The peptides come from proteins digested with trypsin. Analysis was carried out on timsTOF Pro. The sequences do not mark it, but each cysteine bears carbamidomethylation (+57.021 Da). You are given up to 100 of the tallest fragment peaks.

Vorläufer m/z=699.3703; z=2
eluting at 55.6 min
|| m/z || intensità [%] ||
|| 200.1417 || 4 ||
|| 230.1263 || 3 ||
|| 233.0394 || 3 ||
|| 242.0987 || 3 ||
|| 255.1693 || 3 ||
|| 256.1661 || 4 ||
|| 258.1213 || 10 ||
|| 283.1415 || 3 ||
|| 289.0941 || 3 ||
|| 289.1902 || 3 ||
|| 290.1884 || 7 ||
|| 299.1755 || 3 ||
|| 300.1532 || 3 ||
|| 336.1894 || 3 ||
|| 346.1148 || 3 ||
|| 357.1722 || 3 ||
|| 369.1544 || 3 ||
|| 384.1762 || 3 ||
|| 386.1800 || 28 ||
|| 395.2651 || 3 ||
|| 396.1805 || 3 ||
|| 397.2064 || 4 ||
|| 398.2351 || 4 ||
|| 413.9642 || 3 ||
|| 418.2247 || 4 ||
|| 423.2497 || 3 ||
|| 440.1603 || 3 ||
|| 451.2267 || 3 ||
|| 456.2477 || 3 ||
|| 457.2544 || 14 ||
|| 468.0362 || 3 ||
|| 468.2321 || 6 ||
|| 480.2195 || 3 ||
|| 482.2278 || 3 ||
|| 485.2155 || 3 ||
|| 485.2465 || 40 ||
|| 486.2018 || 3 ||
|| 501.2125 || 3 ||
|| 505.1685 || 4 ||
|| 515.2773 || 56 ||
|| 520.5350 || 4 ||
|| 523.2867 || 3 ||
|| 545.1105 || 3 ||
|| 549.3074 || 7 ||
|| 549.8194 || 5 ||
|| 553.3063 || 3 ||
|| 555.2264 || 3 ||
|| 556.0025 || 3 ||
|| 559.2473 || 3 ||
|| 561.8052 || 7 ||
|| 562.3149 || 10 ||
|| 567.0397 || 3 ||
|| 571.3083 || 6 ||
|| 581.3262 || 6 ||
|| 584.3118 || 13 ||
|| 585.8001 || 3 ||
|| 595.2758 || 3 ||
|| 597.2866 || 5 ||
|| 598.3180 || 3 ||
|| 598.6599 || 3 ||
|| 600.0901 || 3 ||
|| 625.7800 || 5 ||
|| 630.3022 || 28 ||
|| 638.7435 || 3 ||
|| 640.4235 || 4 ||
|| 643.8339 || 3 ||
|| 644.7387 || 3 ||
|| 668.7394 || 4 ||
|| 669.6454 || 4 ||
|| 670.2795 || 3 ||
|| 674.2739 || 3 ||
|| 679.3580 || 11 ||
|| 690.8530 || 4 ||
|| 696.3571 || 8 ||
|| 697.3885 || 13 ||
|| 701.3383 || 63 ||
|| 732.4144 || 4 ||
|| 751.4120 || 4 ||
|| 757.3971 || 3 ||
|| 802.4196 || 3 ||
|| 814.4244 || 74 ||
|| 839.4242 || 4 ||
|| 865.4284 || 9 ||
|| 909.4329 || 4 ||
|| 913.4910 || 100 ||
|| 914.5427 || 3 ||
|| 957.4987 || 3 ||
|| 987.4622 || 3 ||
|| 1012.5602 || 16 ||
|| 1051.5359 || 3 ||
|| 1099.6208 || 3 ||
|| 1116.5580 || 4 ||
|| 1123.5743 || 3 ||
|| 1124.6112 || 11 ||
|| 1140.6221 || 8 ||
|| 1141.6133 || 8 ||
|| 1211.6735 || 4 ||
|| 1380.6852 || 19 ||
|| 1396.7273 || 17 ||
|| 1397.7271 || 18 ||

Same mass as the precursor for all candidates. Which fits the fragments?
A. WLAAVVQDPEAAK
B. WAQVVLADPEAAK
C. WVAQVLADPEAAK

B

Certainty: 99%
Annotated peaks: 289.1902 y3 +AAK; 418.2247 y4 +E; 515.2773 y5 +P; 630.3022 y6 +D; 701.3383 y7 +A; 814.4244 y8 +L; 913.4910 y9 +V; 457.2544 y9++; 1012.5602 y10 +V; 1140.6221 y11 +Q; 1211.6735 y12 +A; 258.1213 b2 +WA; 386.1800 b3 +Q; 485.2465 b4 +V; 584.3118 b5 +V; 697.3885 b6 +L; 1123.5743 y11-NH3; 561.8052 y11-H2O++; 369.1544 b3-NH3; 751.4120 b7-NH3; 230.1263 a2; 690.8530 prec-NH3++; 1397.7271 prec; 300.1532 int. LAD; 397.2064 int. LADP; 398.2351 int. AQVV